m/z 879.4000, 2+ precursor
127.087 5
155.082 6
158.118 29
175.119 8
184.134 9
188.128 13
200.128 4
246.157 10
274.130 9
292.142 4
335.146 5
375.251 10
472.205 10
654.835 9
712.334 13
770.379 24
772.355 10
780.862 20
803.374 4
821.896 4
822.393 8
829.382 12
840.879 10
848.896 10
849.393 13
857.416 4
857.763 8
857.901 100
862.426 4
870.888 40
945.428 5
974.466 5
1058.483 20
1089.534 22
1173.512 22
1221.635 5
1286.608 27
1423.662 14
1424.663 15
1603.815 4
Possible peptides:
1. [Carbamyl]-GPHHLDNSSPGPGSEAR (prob. 0.99)
Precursor mass error: -1.3 ppm
Intensity explained: 48%
Protein: Ataxin-2-like protein (ATXN2L, Q8WWM7)
Protein positions: 383-399
Taxon: Homo sapiens
Precursor neutral mass: 1756.785 Da
Residues whose order the peaks leave open: N7-S8, P10-E15
Peaks accounted for:
| m/z | ion |
|---|---|
| 127.087 | internal PG-CO |
| 155.082 | internal PG |
| 175.119 | y1 |
| 246.157 | y2 |
| 335.146 | b3 |
| 472.205 | b4 |
| 712.334 | y14 2+ |
| 770.379 | y8 |
| 772.355 | y15-NH3 2+ |
| 780.862 | y15 2+ |
| 829.382 | y16 2+ |
| 857.416 | y9 |
| 870.888 | p-NH3 2+ |
| 1058.483 | y11 |
| 1173.512 | y12 |
| 1286.608 | y13 |
| 1423.662 | y14 |
| 1424.663 | y14 isotope |

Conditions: The sample is from Homo sapiens. Recorded for this sample: run type: fraction series; strain: HEK293; material: cells; dose: 250 µg peptide; fraction: 04. The digesting enzyme was trypsin. Precursors were fragmented using HCD.